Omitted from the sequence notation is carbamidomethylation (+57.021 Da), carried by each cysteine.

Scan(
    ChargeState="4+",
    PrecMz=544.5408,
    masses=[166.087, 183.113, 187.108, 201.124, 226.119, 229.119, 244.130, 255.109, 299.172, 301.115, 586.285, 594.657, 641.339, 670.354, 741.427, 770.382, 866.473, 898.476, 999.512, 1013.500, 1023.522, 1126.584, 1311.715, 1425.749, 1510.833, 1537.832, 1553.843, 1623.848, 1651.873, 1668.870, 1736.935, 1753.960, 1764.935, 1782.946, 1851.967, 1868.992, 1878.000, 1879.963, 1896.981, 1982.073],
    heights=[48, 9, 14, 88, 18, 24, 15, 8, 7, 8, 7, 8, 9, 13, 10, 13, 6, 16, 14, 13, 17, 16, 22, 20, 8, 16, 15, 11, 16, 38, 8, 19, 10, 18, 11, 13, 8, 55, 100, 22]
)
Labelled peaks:
  166.087 y1
  229.119 b2
  586.285 b5
  999.512 b9
  1782.946 b15
  1896.981 b16
  866.473 b8-H2O
  1764.935 b15-H2O
  1879.963 b16-NH3
  201.124 a2
  1868.992 a16
  244.130 internal DK
Peptide candidates:
1) DLDKNGKIDKEELRQNIF (90%)
Molecular formula: C94H155N27O32; Matched intensity: 50%; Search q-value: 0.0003; Protein match: Glucosidase 2 subunit beta (CELE_ZK1307.8, G5EC87); Position in protein: 227-244; Organism: Caenorhabditis elegans

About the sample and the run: Sample source (organism): Caenorhabditis elegans. Conditions of this sample: strain: syp-4::ha(ie29); gfp::cosa-1(meIs8); genotype: HA-tagged SYP-4, GFP-tagged COSA-1; material: meiotic nuclei from germline; time: young adult (48 hours after L1); medium: peptone-enriched nematode growth medium with E. coli OP50; treatment: bait: anti-HA antibody (SYP-4::HA); extract: anti-HA immunoprecipitation, in-gel digestion. Proteins were proteolysed with chymotrypsin.